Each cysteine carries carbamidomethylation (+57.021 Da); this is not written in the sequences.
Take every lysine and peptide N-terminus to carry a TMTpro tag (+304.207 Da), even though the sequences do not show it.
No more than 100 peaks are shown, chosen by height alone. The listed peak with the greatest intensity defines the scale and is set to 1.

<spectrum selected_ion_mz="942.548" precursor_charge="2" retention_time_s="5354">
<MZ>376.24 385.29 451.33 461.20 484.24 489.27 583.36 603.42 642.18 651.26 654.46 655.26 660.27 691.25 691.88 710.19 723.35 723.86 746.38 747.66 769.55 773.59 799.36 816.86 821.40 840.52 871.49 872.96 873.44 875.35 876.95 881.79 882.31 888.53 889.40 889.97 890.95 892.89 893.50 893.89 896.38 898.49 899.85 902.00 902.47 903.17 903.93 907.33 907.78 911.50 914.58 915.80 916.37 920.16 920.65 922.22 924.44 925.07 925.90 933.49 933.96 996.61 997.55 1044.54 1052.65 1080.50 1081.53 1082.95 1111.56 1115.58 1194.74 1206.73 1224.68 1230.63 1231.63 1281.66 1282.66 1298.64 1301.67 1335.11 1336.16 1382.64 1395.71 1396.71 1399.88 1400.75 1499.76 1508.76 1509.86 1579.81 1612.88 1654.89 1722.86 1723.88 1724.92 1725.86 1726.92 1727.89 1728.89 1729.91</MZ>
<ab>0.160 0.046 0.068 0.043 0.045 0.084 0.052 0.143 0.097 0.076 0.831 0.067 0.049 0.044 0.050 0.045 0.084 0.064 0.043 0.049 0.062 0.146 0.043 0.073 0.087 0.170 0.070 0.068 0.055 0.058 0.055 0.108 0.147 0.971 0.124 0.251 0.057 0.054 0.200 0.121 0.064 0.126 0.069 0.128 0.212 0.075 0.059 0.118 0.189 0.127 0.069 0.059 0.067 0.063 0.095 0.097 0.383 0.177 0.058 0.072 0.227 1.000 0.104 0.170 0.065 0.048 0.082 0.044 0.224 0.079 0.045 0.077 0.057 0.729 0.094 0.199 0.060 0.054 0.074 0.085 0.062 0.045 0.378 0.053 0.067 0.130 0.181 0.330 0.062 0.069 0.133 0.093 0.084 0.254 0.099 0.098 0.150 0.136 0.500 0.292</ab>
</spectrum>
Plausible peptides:
  ALNGLDGVADAVVLPR (confident, 99%)
Mods: only the fixed ones
Calculated mass: 1883.0801 Da
Backbone bonds with an ion: 13 of 15
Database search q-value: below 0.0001
Order taken from the database: G7-V8, P15-R16
Fragment ions: 385.29 -> y3, 484.24 -> y4, 583.36 -> y5, 654.46 -> y6, 769.55 -> y7, 840.52 -> y8, 996.61 -> y10, 1111.56 -> y11, 1224.68 -> y12, 1281.66 -> y13, 1395.71 -> y14, 1508.76 -> y15, 376.24 -> b1, 489.27 -> b2, 603.42 -> b3, 660.27 -> b4, 773.59 -> b5, 888.53 -> b6, 1044.54 -> b8, 1115.58 -> b9, 1230.63 -> b10, 1301.67 -> b11, 1400.75 -> b12, 1499.76 -> b13, 1612.88 -> b14, 1206.73 -> y12-H2O, 871.49 -> b6-NH3, 1382.64 -> b12-H2O, 933.49 -> precursor-H2O++, 889.40 -> b6 isotope, 997.55 -> y10 isotope, 1231.63 -> b10 isotope, 1282.66 -> y13 isotope, 1396.71 -> y14 isotope, 1509.86 -> y15 isotope

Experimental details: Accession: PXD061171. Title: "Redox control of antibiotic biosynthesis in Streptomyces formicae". Organism(s): Streptomyces formicae. Conditions of this sample: material: whole-cell biomass; medium: SFM agar; time: 5 days growth. The protease used was trypsin. The measurements used Orbitrap Eclipse as the mass spectrometer and CID for fragmentation. Fragment m/z values are accurate only to about 0.5.